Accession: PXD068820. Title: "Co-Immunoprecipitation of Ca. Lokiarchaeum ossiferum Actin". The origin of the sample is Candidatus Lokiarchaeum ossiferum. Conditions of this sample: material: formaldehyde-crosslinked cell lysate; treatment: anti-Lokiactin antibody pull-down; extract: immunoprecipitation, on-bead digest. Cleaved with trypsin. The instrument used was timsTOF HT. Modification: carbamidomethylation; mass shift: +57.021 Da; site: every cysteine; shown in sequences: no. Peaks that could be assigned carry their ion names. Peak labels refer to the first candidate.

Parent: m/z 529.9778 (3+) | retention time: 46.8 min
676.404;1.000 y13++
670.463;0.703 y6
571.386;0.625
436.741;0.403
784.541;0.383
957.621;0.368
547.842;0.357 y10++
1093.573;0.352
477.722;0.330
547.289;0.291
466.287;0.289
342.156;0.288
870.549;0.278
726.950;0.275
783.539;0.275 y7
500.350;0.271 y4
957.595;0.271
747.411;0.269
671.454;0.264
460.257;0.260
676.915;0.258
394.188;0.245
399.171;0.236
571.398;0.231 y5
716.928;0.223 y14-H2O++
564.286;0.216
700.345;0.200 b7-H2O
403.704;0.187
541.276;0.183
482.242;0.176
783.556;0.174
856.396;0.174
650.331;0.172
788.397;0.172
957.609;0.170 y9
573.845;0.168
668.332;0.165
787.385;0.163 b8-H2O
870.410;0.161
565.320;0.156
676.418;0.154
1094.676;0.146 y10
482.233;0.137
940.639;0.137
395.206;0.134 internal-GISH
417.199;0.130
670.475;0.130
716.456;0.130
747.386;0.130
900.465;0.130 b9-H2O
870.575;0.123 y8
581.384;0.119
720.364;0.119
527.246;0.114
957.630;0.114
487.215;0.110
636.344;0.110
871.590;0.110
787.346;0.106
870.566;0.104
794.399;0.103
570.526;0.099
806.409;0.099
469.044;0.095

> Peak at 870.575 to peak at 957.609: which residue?
The interval measures 87.034 and matches serine (S), residue mass 87.032.

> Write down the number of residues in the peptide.
15 residues in total.

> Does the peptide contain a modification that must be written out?
No, none.

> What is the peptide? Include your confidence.
HVGISHSSIVAVLLR (confidence 99%)

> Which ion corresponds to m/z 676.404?
The m/z 676.404 peak is y13++, meaning the last 13 residues (GISHSSIVAVLLR), charge 2+.